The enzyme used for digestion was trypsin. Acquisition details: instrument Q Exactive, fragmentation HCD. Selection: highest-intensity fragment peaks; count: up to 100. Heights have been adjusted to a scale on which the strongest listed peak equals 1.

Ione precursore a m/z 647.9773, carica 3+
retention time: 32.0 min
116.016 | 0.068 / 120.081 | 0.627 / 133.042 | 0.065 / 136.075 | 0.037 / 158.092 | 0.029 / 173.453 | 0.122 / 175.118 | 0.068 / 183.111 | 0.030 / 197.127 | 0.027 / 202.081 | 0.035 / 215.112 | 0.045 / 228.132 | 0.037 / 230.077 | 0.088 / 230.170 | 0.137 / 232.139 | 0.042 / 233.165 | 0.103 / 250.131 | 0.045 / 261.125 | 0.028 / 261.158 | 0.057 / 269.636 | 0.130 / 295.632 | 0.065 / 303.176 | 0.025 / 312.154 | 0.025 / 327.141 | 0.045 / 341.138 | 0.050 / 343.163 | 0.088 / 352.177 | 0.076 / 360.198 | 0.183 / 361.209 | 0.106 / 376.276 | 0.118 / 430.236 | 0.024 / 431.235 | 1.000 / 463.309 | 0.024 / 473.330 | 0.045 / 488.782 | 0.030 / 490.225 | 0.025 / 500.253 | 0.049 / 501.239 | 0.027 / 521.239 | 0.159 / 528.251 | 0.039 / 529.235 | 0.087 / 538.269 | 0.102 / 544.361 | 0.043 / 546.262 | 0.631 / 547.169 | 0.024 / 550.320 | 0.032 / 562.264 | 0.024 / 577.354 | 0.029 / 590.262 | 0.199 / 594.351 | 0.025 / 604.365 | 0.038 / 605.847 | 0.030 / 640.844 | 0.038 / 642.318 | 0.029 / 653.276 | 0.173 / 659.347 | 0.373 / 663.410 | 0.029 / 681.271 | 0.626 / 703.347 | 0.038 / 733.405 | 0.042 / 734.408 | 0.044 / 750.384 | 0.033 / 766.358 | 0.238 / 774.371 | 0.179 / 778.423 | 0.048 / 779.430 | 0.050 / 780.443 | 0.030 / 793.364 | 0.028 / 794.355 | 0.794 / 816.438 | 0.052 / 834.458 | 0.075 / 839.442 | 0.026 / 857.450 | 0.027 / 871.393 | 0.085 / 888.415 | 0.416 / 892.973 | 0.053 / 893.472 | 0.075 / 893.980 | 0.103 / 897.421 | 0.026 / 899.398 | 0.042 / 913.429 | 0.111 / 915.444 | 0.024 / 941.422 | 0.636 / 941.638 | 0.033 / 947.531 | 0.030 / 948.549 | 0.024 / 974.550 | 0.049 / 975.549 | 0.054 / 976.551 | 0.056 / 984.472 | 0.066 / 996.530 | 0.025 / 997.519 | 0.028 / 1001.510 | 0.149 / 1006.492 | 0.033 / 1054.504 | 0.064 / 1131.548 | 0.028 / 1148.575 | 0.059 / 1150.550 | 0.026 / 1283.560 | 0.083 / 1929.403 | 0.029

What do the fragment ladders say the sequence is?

With a charge of 3+, the precursor at m/z 647.9773 amounts to 1940.910 Da as a neutral molecule.

y ions, from the C-terminus, starting at water plus a proton (19.018):
y1 175.118: +156.100 = R
y2 232.139: +57.021 = G
y3 303.176: +71.037 = A
y4 360.198: +57.022 = G
y5 431.235: +71.037 = A
y6 546.262: +115.027 = D
y7 659.347: +113.085 = L/I
y8 774.371: +115.024 = D
y9 888.415: +114.044 = N
y11 1148.575: +260.160 = a gap (could be F + L/I, in either order)
Gap between the last y ion and the whole peptide (MH+): 793.34 = a gap of unknown composition

b fragments, read from the N-terminus, starting with one proton (1.007):
b1 361.209: +360.202 = M with the terminal +229.16
b2 521.239: +160.030 = C(+57.02)
b3 681.271: +160.032 = C(+57.02)
b4 794.355: +113.084 = L/I
b5 941.422: +147.067 = F
b6 1054.504: +113.082 = L/I

Peptide matched to the spectrum: (+229.16)-MC(+57.02)C(+57.02)LFINDLDAGAGR, computed mass 1940.911 Da. The masses do not tell L from I, so that choice is not read from the ladders.

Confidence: 99%
Interpreted peaks: {"175.118": "y1 +R", "232.139": "y2 +G", "303.176": "y3 +A", "360.198": "y4 +G", "431.235": "y5 +A", "546.262": "y6 +D", "659.347": "y7 +L", "774.371": "y8 +D", "888.415": "y9 +N", "1148.575": "y11 +FI", "361.209": "b1 +(+229.16)-M", "521.239": "b2 +C(+57.02)", "681.271": "b3 +C(+57.02)", "794.355": "b4 +L", "941.422": "b5 +F", "1054.504": "b6 +I", "158.092": "y1-NH3", "215.112": "y2-NH3", "528.251": "y6-H2O", "529.235": "y6-NH3", "642.318": "y7-NH3", "871.393": "y9-NH3", "984.472": "y10-NH3", "1131.548": "y11-NH3", "653.276": "a3", "766.358": "a4", "913.429": "a5", "202.081": "internal ND-CO", "228.132": "internal IN", "230.077": "internal ND", "233.165": "internal LF-CO", "261.158": "internal LF", "343.163": "internal IND", "490.225": "internal FIND", "120.081": "immonium F", "133.042": "immonium C(cam)", "230.170": "tag ion"}